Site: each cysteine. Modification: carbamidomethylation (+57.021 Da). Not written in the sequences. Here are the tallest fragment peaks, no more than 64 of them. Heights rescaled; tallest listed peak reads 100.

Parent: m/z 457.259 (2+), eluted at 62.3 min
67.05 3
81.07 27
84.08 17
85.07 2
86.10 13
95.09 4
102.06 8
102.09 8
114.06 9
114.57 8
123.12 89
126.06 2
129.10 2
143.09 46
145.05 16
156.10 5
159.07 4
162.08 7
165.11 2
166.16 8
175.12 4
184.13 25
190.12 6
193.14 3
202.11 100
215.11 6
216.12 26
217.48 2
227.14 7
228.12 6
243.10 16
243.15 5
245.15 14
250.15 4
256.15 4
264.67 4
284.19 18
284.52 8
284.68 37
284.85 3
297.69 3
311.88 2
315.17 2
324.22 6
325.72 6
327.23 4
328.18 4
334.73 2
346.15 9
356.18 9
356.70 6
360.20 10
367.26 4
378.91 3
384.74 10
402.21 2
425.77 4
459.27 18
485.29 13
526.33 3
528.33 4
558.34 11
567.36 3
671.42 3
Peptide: (+42.01)-AELVVGQR
Reliability: high
Next best: none in contention
Backbone bonds with an ion: 6 of 7; Taxon: Ectocarpus siliculosus
Fragment matches:
mz,ion
86.10,imm(L/I)
102.06,imm(E)
114.06,b1
175.12,y1
243.10,b2
328.18,a3
356.18,b3
360.20,y3
459.27,y4
558.34,y5
671.42,y6

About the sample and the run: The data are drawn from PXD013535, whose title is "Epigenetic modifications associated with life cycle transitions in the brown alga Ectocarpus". The specimen is from Ectocarpus siliculosus. Recorded for this sample: strain: Ec32; material: histones from isolated nuclei; extract: acid-extracted histones, SDS-PAGE gel band, protease digest. Digest: trypsin. How were the spectra acquired? On Q Exactive HF-X, using HCD.